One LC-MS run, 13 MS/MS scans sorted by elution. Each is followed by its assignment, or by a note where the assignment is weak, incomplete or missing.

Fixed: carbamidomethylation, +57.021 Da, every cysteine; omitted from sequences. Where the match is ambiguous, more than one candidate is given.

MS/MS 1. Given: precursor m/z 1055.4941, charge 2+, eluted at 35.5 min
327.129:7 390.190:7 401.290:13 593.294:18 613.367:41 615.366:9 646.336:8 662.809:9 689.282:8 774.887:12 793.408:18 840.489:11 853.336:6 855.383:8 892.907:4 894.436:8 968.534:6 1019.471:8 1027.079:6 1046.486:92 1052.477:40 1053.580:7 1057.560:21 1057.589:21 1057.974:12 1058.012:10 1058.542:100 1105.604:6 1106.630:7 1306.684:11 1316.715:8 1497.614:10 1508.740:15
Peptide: ESQQESDSNHQNLPDLIR
Chance of being right: 0.90
Competing matches: none
PTMs: none
Elemental formula: C85H136N28O35
Calculated monoisotopic mass: 2108.9723 Da
Fragment annotation: 327.129: b3-H2O, 401.290: y3, 613.367: y5, 689.282: b6, 840.489: y7, 968.534: y8, 1046.486: prec-H2O(2+), 1105.604: y9, 1306.684: y11, 1497.614: b13, 1508.740: y13

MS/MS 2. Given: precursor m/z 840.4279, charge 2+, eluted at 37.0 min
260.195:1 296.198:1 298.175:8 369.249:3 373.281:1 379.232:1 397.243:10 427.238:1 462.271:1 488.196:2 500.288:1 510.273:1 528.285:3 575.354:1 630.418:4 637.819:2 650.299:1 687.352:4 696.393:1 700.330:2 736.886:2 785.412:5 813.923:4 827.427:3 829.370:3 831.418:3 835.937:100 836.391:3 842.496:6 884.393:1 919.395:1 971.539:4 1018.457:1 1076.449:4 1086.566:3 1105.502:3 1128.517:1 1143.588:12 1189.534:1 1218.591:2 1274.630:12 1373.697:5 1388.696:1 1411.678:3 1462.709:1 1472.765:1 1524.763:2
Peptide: KYGLLSVEEAEQDAK
Chance of being right: 0.90
Competing matches: none
PTMs: none
Elemental formula: C73H118N18O27
Calculated monoisotopic mass: 1678.8414 Da
Fragment annotation: 462.271: b4, 510.273: b9(2+), 575.354: b5, 831.418: prec-H2O(2+), 919.395: y8, 1018.457: y9, 1105.502: y10, 1218.591: y11, 1388.696: y13, 1462.709: b13

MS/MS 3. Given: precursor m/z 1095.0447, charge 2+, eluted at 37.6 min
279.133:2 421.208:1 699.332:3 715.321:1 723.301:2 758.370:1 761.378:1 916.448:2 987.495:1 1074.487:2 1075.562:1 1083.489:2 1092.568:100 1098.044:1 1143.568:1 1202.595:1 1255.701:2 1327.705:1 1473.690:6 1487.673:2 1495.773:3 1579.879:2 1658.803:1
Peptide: ASSTALFTHAGVTPTTDDQIR
Chance of being right: 0.60
Competing matches: anything else (0.40)
Fragment annotation: 761.378: b8-H2O, 916.448: b9, 987.495: b10, 1143.568: b12, 1202.595: y11, 1658.803: b17

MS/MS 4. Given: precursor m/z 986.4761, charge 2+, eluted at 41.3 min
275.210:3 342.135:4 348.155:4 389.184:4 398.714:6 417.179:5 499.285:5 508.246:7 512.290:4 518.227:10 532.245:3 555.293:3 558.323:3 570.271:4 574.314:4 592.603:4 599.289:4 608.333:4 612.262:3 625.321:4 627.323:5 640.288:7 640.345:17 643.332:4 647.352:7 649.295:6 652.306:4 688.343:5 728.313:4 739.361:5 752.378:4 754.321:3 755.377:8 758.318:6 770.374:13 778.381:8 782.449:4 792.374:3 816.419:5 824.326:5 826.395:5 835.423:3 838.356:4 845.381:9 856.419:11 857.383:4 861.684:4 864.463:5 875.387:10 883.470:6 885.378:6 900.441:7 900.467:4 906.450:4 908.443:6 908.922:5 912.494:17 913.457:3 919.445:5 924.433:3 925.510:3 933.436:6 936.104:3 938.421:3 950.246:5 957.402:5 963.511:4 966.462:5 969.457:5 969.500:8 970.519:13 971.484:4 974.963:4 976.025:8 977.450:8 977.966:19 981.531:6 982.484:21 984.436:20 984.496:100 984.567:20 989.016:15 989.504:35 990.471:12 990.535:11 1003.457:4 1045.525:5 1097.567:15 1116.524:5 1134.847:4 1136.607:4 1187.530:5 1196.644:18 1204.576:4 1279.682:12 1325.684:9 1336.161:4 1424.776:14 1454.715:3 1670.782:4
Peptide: GVMETEEVQLTQDSLHR
Chance of being right: 0.99
Competing matches: none
PTMs: none
Elemental formula: C81H134N24O31S
Calculated monoisotopic mass: 1970.9368 Da
Fragment annotation: 389.184: a4, 417.179: b4, 512.290: y4, 518.227: b5, 627.323: y5, 755.377: y6, 778.381: y13(2+), 856.419: y7, 857.383: b8-H2O, 875.387: b8, 908.443: y15(2+), 969.500: y8, 977.966: prec-NH3(2+), 1003.457: b9, 1097.567: y9, 1116.524: b10, 1196.644: y10, 1325.684: y11, 1454.715: y12

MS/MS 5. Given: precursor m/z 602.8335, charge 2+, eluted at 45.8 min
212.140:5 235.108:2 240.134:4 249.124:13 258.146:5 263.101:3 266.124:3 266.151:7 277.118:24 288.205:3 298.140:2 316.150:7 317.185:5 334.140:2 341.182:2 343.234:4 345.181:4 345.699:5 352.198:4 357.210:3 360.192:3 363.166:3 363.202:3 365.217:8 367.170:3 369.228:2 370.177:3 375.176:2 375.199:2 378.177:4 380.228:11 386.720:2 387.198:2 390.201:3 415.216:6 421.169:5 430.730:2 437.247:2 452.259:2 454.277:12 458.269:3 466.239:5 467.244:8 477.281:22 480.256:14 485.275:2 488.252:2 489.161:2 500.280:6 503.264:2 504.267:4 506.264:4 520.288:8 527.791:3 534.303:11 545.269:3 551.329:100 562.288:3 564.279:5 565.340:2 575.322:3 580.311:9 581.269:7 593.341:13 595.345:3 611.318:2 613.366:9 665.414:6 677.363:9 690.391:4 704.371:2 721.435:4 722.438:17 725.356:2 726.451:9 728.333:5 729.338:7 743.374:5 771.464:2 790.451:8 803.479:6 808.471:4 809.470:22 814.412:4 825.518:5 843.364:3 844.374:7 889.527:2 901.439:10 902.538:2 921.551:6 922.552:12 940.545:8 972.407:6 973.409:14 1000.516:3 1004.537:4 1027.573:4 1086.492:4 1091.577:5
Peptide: ISDVLLLM(+15.99)ER
Chance of being right: 0.90
Competing matches: none
PTMs: oxidation on M8
Elemental formula: C52H93N13O17S
Calculated monoisotopic mass: 1203.6533 Da
Fragment annotation: 298.140: b3-H2O, 316.150: b3, 386.720: y6-H2O(2+), 387.198: y3-CH4SO, 415.216: b4, 500.280: y4-CH4SO, 564.279: y4, 613.366: y5-CH4SO, 677.363: y5, 726.451: y6-CH4SO, 790.451: y6, 825.518: y7-CH4SO, 889.527: y7, 940.545: y8-CH4SO, 1004.537: y8, 1027.573: y9-CH4SO, 1091.577: y9
Likely also present: LTHQLPLVSAYSQFAK (3+, m/z 601.66): 352.198: b3, 365.217: y3, 480.256: b4, 580.311: y5, 593.341: b5, 690.391: b6, 743.374: y6, 803.479: b7, 814.412: y7, 901.439: y8, 902.538: b8

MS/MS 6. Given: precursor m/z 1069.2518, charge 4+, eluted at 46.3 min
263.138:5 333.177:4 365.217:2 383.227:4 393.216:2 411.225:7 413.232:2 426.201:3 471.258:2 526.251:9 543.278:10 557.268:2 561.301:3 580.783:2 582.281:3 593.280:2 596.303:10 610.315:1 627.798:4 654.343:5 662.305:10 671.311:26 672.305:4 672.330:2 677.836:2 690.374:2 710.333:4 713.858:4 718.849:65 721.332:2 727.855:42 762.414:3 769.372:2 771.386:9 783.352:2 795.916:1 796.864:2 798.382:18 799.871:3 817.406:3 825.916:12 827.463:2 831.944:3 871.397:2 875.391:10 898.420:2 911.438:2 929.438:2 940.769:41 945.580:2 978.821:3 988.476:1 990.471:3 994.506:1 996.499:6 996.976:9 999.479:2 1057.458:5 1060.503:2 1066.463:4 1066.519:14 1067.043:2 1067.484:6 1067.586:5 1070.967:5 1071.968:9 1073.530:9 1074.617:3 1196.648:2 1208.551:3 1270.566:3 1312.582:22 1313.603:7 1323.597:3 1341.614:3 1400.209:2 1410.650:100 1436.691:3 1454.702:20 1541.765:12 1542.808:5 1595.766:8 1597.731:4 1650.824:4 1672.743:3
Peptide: APEDLKDEVQESIPVPDEQEASEDHDEVMLHPVHNPAK
Chance of being right: 0.90
Competing matches: none
PTMs: none
Elemental formula: C182H281N49O68S
Calculated monoisotopic mass: 4272.9757 Da
Fragment annotation: 526.251: b5, 627.798: b11(2+), 654.343: b6, 662.305: b12-H2O(2+), 671.311: b12(2+), 718.849: b13-H2O(2+), 727.855: b13(2+), 769.372: b7, 817.406: b15-NH3(2+), 825.916: b15(2+), 875.391: y23(3+), 898.420: b8, 940.769: y25(3+), 1060.503: b19(2+), 1312.582: y23(2+), 1323.597: b12-H2O, 1341.614: b12, 1410.650: y25(2+), 1436.691: b13-H2O, 1454.702: b13, 1650.824: b15

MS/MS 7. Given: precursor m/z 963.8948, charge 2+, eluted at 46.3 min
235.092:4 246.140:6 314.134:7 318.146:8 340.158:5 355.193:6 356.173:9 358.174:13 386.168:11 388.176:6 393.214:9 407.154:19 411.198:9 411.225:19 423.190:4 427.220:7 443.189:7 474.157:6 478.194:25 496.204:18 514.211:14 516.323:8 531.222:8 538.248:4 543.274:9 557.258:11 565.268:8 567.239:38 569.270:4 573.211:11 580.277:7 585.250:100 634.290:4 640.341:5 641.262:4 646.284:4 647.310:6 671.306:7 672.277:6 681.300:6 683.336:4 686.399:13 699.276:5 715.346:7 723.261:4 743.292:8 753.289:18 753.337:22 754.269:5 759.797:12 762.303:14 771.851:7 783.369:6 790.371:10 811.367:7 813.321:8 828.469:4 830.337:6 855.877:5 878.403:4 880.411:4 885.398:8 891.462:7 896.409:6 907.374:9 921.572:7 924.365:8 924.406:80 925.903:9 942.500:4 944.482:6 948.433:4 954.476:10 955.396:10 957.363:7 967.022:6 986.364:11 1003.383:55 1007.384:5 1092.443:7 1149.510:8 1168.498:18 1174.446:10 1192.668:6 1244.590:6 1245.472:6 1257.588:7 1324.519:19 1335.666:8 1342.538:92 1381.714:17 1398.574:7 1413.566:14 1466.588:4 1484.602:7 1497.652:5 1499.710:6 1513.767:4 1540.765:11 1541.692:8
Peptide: EPESAAPAGNPM(+15.99)DNSGYGF
Chance of being right: 0.90
Competing matches: none
PTMs: oxidation on M12
Elemental formula: C81H115N21O32S
Calculated monoisotopic mass: 1925.7738 Da
Fragment annotation: 314.134: PES internal, 386.168: y3, 443.189: y4, 496.204: b5-H2O, 514.211: b5, 557.258: a6, 567.239: b6-H2O, 585.250: b6, 753.337: b8, 896.409: a10, 907.374: b10-NH3, 924.406: b10, 955.396: prec-NH3(2+), 986.364: y9-NH3, 1003.383: y9, 1168.498: b12, 1174.446: y11, 1245.472: y12, 1324.519: y13-H2O, 1342.538: y13, 1413.566: y14, 1466.588: b15-H2O, 1484.602: b15

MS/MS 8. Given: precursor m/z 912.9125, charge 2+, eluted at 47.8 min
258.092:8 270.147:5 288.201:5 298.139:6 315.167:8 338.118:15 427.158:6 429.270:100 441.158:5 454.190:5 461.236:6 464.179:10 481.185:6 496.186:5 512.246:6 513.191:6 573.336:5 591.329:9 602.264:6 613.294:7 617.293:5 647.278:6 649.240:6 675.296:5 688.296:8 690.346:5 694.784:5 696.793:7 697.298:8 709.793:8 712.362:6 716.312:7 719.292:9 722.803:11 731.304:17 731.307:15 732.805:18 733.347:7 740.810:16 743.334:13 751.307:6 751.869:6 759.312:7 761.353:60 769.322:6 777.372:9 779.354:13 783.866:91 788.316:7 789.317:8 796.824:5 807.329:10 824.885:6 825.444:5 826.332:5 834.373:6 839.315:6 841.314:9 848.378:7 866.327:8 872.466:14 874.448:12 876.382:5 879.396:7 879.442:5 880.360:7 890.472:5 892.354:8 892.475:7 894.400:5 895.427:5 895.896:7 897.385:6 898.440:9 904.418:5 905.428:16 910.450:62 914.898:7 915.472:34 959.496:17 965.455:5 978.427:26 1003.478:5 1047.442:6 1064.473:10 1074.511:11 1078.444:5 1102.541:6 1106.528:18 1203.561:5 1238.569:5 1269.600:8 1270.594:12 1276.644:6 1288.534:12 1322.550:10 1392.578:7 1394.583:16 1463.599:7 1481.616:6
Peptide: EEPEAYM(+15.99)SPAMDAVLR
Chance of being right: 0.99
Competing matches: none
PTMs: oxidation on M7
Elemental formula: C77H121N19O28S2
Calculated monoisotopic mass: 1823.8070 Da
Fragment annotation: 288.201: y2, 573.336: y5, 719.292: b6, 751.869: y14-CH4SO(2+), 783.866: y14(2+), 848.378: y15(2+), 866.327: b7, 872.466: y8, 959.496: y9, 1106.528: y10, 1269.600: y11, 1270.594: y11 iso1

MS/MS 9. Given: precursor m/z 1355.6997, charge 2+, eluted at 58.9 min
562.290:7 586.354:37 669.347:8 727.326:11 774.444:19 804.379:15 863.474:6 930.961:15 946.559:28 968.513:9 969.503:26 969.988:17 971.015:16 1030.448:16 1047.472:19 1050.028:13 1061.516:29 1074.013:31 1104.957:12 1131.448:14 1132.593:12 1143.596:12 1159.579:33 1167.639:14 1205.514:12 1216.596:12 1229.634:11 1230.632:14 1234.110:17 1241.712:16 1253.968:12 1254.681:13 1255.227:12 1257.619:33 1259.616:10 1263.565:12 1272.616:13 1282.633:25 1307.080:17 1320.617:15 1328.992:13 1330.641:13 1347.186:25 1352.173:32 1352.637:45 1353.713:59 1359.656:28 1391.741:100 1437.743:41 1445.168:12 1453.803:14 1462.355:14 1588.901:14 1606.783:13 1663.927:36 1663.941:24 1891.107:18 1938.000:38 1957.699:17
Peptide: SDFIVNENQPLPDPVLASSTPQTIK
Chance of being right: 0.90
Competing matches: none
PTMs: none
Elemental formula: C120H192N30O41
Calculated monoisotopic mass: 2709.3861 Da
Fragment annotation: 562.290: b5, 586.354: y5, 774.444: y7, 1030.448: b9-NH3, 1047.472: b9, 1241.712: y12, 1254.681: y23(2+), 1257.619: b11, 1347.186: prec-NH3(2+), 1453.803: y14, 1663.927: y16

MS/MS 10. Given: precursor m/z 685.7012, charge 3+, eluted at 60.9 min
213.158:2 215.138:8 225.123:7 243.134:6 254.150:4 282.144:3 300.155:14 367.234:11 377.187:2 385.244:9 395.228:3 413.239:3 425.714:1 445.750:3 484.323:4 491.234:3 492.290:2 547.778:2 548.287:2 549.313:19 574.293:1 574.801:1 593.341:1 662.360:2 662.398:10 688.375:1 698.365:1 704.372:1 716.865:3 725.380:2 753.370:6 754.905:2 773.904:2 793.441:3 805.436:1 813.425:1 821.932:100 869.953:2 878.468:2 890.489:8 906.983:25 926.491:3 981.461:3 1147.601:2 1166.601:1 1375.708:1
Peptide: ELGLPIRPECPMIGFIGR
Chance of being right: 0.99
Competing matches: none
PTMs: only the fixed ones
Elemental formula: C92H151N25O24S2
Calculated monoisotopic mass: 2054.0805 Da
Fragment annotation: 215.138: a2, 225.123: b2-H2O, 243.134: b2, 282.144: b3-H2O, 300.155: b3, 385.244: a4, 395.228: b4-H2O, 413.239: b4, 445.750: y8(2+), 492.290: y4, 549.313: y5, 593.341: PIRPE internal, 662.398: y6, 716.865: y12(2+), 753.370: PIRPEC internal, 793.441: y7, 813.425: y14-NH3(2+), 821.932: y14(2+), 869.953: y15-NH3(2+), 878.468: y15(2+), 890.489: y8, 906.983: y16(2+), 1147.601: b10-H2O

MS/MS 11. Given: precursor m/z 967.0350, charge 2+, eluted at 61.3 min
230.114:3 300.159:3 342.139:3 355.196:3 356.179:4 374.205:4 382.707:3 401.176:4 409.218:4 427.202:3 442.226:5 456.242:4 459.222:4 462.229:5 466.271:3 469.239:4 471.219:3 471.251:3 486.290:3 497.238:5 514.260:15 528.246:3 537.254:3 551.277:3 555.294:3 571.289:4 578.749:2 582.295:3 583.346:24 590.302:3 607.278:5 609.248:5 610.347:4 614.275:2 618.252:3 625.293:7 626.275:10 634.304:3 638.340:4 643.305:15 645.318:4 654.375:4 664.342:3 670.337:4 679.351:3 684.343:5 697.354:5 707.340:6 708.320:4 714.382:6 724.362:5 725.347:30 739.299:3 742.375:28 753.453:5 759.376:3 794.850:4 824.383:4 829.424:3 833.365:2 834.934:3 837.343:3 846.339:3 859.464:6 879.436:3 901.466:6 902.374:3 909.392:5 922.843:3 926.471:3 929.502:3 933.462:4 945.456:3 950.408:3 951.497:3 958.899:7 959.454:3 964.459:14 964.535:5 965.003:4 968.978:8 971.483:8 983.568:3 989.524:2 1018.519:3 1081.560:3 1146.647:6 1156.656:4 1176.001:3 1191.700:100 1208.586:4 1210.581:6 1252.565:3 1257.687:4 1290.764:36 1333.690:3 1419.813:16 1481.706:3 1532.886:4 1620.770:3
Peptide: TANNLEVPLEVVAPLEPK
Chance of being right: 0.99
Competing matches: none
PTMs: none
Elemental formula: C87H145N21O28
Calculated monoisotopic mass: 1932.0568 Da
Fragment annotation: 355.196: y3-H2O, 356.179: y3-NH3, 401.176: b4, 456.242: NLEV internal, 471.219: NNLE internal, 486.290: y4, 497.238: b5-NH3, 514.260: b5, 583.346: y5, 625.293: b6-H2O, 626.275: b6-NH3, 643.305: b6, 654.375: y6, 714.382: a7, 724.362: b7-H2O, 725.347: b7-NH3, 742.375: b7, 753.453: y7, 964.535: y9-NH3, 1081.560: b10, 1191.700: y11, 1290.764: y12, 1333.690: b13-NH3, 1419.813: y13, 1532.886: y14

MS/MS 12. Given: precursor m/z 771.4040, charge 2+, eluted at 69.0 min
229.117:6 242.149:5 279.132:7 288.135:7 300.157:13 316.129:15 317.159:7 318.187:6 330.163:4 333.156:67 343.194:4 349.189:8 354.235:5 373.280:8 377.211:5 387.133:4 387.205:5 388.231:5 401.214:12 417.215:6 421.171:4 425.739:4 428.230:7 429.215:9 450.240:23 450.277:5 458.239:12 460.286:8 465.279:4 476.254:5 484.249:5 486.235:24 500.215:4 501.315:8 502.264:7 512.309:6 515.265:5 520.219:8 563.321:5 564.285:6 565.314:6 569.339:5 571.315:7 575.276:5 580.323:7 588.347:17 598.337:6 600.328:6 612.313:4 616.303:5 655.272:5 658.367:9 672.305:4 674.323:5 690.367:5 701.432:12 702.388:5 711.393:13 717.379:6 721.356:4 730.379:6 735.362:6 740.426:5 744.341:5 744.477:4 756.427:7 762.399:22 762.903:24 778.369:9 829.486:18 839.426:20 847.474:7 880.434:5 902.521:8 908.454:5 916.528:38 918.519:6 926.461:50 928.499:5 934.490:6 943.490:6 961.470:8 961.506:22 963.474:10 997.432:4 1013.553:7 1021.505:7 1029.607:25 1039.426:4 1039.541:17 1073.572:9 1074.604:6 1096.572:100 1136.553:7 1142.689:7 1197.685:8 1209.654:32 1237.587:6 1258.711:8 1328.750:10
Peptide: QGFLGLSEFITAMK
Chance of being right: 0.99
Competing matches: none
PTMs: none
Elemental formula: C71H112N16O20S
Calculated monoisotopic mass: 1540.7960 Da
Fragment annotation: 316.129: b3-NH3, 330.163: LSE internal, 333.156: b3, 349.189: y3, 417.215: ITAM internal, 428.230: b4-H2O, 429.215: b4-NH3, 450.240: y4, 486.235: b5-NH3, 563.321: y5, 598.337: b6-H2O, 762.399: prec-H2O(2+), 762.903: prec-NH3(2+), 839.426: y7, 908.454: y8-H2O, 926.461: y8, 961.470: b9-H2O, 1039.541: y9, 1096.572: y10, 1209.654: y11

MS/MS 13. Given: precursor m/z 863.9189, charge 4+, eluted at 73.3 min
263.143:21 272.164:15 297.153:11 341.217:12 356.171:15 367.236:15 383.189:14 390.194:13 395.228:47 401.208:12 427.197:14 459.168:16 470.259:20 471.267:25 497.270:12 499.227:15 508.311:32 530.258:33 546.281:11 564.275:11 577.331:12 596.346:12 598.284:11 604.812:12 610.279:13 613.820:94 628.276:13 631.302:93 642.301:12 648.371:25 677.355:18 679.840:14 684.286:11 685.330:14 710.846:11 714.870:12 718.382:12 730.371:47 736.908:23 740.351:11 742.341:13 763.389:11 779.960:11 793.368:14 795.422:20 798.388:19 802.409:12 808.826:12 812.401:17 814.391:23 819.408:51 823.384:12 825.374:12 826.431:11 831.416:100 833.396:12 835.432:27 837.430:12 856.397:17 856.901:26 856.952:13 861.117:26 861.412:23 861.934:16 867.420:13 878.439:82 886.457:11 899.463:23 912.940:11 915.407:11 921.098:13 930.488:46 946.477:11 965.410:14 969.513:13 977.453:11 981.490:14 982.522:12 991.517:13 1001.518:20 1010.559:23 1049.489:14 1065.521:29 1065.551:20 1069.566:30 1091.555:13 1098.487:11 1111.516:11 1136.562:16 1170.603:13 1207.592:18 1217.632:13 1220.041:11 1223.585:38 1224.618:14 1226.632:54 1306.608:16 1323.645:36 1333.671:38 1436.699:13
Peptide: LINEPVEGEENVMEQLEAAMPQAVTVTPEER
Chance of being right: 0.90
Competing matches: none
PTMs: none
Elemental formula: C146H238N38O54S2
Calculated monoisotopic mass: 3451.6487 Da
Fragment annotation: 297.153: PQA internal, 341.217: b3, 383.189: PVEG internal, 470.259: b4, 497.270: PQAVT internal, 530.258: y4, 604.812: y11-H2O(2+), 613.820: y11(2+), 631.302: y5, 648.371: b6-H2O, 730.371: y6, 795.422: b7, 814.391: y7-NH3, 831.416: y7, 930.488: y8, 981.490: b9, 1001.518: y9, 1065.521: y19(2+), 1226.632: y11, 1306.608: b12-NH3, 1323.645: b12

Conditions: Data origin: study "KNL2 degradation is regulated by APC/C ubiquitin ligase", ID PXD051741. The biological source of the sample is Arabidopsis thaliana. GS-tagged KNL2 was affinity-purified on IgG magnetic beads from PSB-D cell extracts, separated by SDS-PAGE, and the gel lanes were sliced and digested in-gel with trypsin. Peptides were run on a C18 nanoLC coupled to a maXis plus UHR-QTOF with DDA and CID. Experimental condition: extract: IgG bead affinity purification, in-gel tryptic digest. Digestion was done with trypsin. Instrument for these spectra: maXis.